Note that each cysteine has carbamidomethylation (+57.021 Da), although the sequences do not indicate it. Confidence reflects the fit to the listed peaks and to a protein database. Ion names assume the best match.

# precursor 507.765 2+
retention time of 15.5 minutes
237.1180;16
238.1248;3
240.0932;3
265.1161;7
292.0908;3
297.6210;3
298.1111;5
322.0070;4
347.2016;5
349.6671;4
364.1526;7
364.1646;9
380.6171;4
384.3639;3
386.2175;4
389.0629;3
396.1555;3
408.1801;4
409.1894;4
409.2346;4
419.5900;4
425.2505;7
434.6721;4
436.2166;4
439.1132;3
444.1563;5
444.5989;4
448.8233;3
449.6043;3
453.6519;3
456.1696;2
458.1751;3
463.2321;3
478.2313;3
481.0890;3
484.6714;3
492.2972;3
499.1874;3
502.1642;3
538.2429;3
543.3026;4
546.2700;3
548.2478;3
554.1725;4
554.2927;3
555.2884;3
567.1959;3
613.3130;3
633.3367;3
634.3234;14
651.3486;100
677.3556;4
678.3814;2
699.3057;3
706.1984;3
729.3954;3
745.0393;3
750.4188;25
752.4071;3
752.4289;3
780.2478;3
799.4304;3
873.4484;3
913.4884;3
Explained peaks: none made
Top candidate: unassigned
Neutral mass: 1013.515 Da

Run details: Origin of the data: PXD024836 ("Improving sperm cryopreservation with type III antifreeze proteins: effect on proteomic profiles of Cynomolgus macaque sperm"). Enzyme: trypsin. The data come from timsTOF Pro.